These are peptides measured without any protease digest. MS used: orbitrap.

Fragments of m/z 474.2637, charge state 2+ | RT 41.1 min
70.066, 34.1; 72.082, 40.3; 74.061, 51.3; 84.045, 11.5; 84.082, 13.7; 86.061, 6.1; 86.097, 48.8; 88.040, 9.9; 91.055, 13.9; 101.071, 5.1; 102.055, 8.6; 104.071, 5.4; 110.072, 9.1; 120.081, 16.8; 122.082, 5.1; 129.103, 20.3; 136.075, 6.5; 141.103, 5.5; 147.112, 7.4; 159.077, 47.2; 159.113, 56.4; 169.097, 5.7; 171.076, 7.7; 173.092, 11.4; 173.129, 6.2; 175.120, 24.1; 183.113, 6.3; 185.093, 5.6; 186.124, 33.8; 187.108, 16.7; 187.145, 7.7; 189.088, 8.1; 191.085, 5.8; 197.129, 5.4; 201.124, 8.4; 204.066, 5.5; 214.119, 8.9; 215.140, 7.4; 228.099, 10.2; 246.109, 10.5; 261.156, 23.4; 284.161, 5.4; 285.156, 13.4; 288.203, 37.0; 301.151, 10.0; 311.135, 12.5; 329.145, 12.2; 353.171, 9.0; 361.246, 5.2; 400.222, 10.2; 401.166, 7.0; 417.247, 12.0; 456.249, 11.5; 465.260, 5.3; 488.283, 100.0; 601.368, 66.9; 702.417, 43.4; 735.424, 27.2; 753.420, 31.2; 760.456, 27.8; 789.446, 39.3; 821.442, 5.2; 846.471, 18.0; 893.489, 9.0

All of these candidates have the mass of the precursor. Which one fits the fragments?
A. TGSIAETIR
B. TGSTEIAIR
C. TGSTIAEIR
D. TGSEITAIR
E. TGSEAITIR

C, which is TGSTIAEIR. In terms of matched b and y ions, the counts are 7 for A, 8 for B, 10 for C, 7 for D and 7 for E.

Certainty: 0.99
Matched peaks:
488.283 y4
601.368 y5
74.061 a1
86.097 imm. L/I
159.077 b2
702.417 y6
789.446 y7
288.203 y2
175.120 y1
846.471 y8
329.145 b4-H2O
417.247 y3
84.045 imm. E-H2O
246.109 b3
400.222 y3-NH3
228.099 b3-H2O
102.055 imm. E
189.088 int(ST)
187.145 int(TI-CO)
171.076 int(ST-H2O)
215.140 int(TI)
197.129 int(TI-H2O)
465.260 p-H2O++